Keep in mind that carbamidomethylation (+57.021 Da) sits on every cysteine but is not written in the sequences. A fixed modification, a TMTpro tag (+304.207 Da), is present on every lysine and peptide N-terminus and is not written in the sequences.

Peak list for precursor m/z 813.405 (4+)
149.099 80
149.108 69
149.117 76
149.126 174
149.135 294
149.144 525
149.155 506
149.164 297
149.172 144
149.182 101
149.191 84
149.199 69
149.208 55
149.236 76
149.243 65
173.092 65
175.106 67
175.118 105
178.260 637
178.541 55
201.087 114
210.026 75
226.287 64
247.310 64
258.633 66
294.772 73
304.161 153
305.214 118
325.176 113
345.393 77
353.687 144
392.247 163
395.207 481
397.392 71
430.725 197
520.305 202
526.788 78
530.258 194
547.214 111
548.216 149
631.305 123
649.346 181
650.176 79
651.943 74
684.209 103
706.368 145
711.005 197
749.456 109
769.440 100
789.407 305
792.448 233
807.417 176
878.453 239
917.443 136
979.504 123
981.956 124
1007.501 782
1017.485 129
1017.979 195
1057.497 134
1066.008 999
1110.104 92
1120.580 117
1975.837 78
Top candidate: SQEGTAEIPAECQEEHSKTPEER
Confidence in the match: 0.99
Modified residues: only the fixed ones
Formula: C122[13C]14H218N34[15N]4O51S
Calculated mass: 3249.5705 Da
Intensity explained: 46%
Bond coverage: 15 of 22
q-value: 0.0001
From protein: 182 kDa tankyrase-1-binding protein (Tnks1bp1, P58871)
Position in protein: 220-242
Observed mass: 3249.591 Da
Order not fixed by the main ion series: C12-K18, P20-E21
Peak labels: 175.12 y1 | 304.16 y2 | 530.26 y4 | 631.31 y5 | 917.44 y12^2 | 981.96 y13^2 | 1017.49 y14^2 | 1066.01 y15^2 | 711.01 y15^3 | 392.25 b1 | 520.31 b2 | 649.35 b3 | 706.37 b4 | 807.42 b5 | 878.45 b6 | 1007.50 b7 | 1120.58 b8 | 1057.50 y15-NH3^2 | 789.41 b5-H2O | 979.50 a7 | 173.09 internal-TA | 201.09 internal-AE | 305.21 tag ion | 1017.98 y14^2 13C

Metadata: The sample was obtained from Mus musculus. The sample: material: heart. For digestion, trypsin was used. The mass spectrometer used was Orbitrap Fusion Lumos, with HCD as the fragmentation method.